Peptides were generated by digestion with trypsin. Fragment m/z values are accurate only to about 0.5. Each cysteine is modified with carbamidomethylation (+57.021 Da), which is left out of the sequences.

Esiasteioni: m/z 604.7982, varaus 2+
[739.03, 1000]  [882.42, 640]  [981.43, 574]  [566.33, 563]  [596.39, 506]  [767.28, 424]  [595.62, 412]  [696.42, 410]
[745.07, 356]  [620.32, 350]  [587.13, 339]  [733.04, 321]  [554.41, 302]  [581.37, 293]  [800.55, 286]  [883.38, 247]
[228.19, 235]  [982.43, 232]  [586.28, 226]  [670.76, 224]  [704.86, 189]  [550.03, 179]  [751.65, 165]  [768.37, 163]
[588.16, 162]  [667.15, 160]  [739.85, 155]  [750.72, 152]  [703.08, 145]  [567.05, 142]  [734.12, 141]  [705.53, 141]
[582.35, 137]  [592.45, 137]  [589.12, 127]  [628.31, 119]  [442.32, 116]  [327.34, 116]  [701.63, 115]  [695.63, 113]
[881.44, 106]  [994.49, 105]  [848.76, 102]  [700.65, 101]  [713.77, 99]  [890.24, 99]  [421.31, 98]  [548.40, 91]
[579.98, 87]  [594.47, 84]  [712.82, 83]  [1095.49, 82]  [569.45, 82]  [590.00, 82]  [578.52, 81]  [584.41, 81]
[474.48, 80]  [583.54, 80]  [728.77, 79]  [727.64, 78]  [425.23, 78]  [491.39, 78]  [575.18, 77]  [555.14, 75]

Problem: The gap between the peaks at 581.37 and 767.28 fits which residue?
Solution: Between the peaks lies a gap of 185.91, matching tryptophan (W), for which the residue mass is 186.08.

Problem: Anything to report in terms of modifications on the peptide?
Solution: No, nothing to report.

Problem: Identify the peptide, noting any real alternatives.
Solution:
- INVDWCFVR, high

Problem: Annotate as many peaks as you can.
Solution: 228.19 b2, 327.34 b3, 421.31 y3, 425.23 b4-NH3, 442.32 b4, 491.39 y7^2+, 548.40 y8^2+, 581.37 y4, 582.35 y4 13C, 595.62 p-H2O^2+, 628.31 b5, 767.28 y5, 768.37 y5 13C, 882.42 y6, 883.38 y6 13C, 981.43 y7, 982.43 y7 13C, 1095.49 y8

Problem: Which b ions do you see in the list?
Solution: b2, b3, b4 and b5.

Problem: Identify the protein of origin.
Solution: RNA-binding protein 8A (CGI_10023785, K1QHT8), residues 143 to 151 (other genes whose proteins hold it: 5).

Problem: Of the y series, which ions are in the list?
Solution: y3, y4, y5, y6, y7 and y8.

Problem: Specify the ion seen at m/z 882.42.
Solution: m/z 882.42 = y6; the last 6 residues (DWCFVR), charge 1+.